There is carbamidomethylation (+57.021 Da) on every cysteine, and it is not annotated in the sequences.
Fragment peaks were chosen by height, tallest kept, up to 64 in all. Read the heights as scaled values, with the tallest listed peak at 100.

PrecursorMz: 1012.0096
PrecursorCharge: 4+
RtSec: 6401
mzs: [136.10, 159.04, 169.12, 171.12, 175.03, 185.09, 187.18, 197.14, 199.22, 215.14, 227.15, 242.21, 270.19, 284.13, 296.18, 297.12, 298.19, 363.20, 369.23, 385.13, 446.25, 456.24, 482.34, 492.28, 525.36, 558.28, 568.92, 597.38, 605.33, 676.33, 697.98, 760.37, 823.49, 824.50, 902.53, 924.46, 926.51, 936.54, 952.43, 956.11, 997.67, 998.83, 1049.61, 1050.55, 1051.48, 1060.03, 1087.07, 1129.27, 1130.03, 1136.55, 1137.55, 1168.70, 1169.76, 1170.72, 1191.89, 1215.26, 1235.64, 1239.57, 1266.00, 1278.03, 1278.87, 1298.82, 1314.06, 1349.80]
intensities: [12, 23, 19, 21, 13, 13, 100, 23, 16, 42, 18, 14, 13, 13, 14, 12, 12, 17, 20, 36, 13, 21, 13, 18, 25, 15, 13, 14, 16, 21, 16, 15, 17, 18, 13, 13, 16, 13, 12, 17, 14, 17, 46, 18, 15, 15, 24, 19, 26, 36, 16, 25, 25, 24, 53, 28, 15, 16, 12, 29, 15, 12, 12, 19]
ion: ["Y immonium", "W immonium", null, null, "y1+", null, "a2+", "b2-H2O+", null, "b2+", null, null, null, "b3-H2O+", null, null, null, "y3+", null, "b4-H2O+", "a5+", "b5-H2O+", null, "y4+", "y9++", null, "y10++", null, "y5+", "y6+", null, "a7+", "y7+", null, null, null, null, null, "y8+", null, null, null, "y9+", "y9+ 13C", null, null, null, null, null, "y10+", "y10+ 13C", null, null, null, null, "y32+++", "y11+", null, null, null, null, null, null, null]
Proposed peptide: DVSTAWQLDAYRFEIPVIAHPTDALVSPEFAIEMGR
Estimated confidence: good
Competing matches: none in contention
Modifications: none
Formula: C184H278N46O55S
Monoisotopic mass: 4044.0091 Da
Mass error: +0.0 ppm
Share of listed intensity explained: 47%
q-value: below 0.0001
From protein: Uncharacterized oxidoreductase MSMEG_1603/MSMEI_1564 (MSMEG_1603, A0QSU4)
Location: 32-67
Organism: Mycolicibacterium smegmatis
Order not fixed by the main ion series: D1-V2, S3-T4, A5-L25, M34-G35

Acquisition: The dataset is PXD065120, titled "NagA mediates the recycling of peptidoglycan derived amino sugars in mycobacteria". The specimen is from Mycolicibacterium smegmatis. The sample: material: whole cells; medium: Middlebrook 7H9; time: mid-exponential phase (OD600 0.8); genotype: wild type. Protein digestion was performed with trypsin. Source instrument: Orbitrap Fusion. Fragment masses are of low resolution, good to about 0.5 m/z.